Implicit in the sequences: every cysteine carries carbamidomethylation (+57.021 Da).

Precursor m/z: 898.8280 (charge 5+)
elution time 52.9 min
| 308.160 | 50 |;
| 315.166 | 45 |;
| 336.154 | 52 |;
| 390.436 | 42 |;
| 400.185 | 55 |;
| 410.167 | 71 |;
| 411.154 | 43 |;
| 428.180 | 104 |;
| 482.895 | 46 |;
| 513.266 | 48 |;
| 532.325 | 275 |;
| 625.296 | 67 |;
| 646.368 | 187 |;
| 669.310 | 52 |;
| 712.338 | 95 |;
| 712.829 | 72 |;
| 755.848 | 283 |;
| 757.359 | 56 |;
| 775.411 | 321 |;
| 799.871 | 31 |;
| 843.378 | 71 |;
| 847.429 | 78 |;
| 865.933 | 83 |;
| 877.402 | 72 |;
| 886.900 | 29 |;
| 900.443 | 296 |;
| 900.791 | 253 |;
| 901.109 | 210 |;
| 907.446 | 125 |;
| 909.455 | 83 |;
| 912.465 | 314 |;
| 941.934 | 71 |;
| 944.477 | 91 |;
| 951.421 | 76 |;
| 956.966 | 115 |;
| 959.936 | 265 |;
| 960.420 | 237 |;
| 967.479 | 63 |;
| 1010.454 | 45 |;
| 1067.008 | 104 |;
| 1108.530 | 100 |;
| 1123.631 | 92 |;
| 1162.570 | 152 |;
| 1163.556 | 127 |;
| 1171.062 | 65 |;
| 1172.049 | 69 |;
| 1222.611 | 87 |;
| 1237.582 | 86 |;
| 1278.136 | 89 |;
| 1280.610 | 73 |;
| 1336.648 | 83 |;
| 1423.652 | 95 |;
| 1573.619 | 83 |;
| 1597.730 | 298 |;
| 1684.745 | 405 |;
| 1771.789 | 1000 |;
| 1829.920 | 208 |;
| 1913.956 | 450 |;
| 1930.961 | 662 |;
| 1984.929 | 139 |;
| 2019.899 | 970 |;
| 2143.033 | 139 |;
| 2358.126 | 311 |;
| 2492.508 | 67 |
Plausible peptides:
1. VSQFKQELANDNNKNVTPNSEITFSSSSSSSSYHENPFLR (confidence 99%)
Modified residues: none | Explained intensity: 71% | Bond coverage: 20 of 39 | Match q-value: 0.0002 | From protein: Ribosome biogenesis protein SLX9 (CAALFM_C206850WA, A0A1D8PHS1) | Measured neutral mass: 4489.104 Da | Order not fixed by the main ion series: V1-Q3, F4-E7, L8-N15, P18-E21, S32-Y33, P37-R40
Identified fragments:
| 308.160 | 50 | ?;
| 315.166 | 45 | b3;
| 336.154 | 52 | int TFS;
| 390.436 | 42 | ?;
| 400.185 | 55 | int TPNS;
| 410.167 | 71 | ?;
| 411.154 | 43 | ?;
| 428.180 | 104 | int PNSE;
| 482.895 | 46 | ?;
| 513.266 | 48 | ?;
| 532.325 | 275 | y4;
| 625.296 | 67 | y10++;
| 646.368 | 187 | y5;
| 669.310 | 52 | ?;
| 712.338 | 95 | y12++;
| 712.829 | 72 | ?;
| 755.848 | 283 | y13++;
| 757.359 | 56 | ?;
| 775.411 | 321 | y6;
| 799.871 | 31 | ?;
| 843.378 | 71 | ?;
| 847.429 | 78 | b7;
| 865.933 | 83 | b15++;
| 877.402 | 72 | y16-H2O++;
| 886.900 | 29 | ?;
| 900.443 | 296 | ?;
| 900.791 | 253 | ?;
| 901.109 | 210 | ?;
| 907.446 | 125 | ?;
| 909.455 | 83 | ?;
| 912.465 | 314 | y7;
| 941.934 | 71 | ?;
| 944.477 | 91 | ?;
| 951.421 | 76 | y17-NH3++;
| 956.966 | 115 | b17-H2O++;
| 959.936 | 265 | y17++;
| 960.420 | 237 | ?;
| 967.479 | 63 | ?;
| 1010.454 | 45 | y18++;
| 1067.008 | 104 | y19++;
| 1108.530 | 100 | ?;
| 1123.631 | 92 | ?;
| 1162.570 | 152 | y9;
| 1163.556 | 127 | ?;
| 1171.062 | 65 | b21-NH3++;
| 1172.049 | 69 | ?;
| 1222.611 | 87 | ?;
| 1237.582 | 86 | ?;
| 1278.136 | 89 | b23-NH3++;
| 1280.610 | 73 | ?;
| 1336.648 | 83 | y11;
| 1423.652 | 95 | y12;
| 1573.619 | 83 | ?;
| 1597.730 | 298 | y14;
| 1684.745 | 405 | y15;
| 1771.789 | 1000 | y16;
| 1829.920 | 208 | b16;
| 1913.956 | 450 | b17-NH3;
| 1930.961 | 662 | b17;
| 1984.929 | 139 | ?;
| 2019.899 | 970 | y18;
| 2143.033 | 139 | ?;
| 2358.126 | 311 | b21;
| 2492.508 | 67 | ?

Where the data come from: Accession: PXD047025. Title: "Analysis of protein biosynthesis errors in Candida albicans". Species sampled: Candida albicans. Recorded for this sample: strain: T0; genotype: wild type; material: cells; medium: YPD; time: exponential phase (OD 1.0-1.5). For digestion, trypsin was used. Tandem mass spectra were obtained on Q Exactive.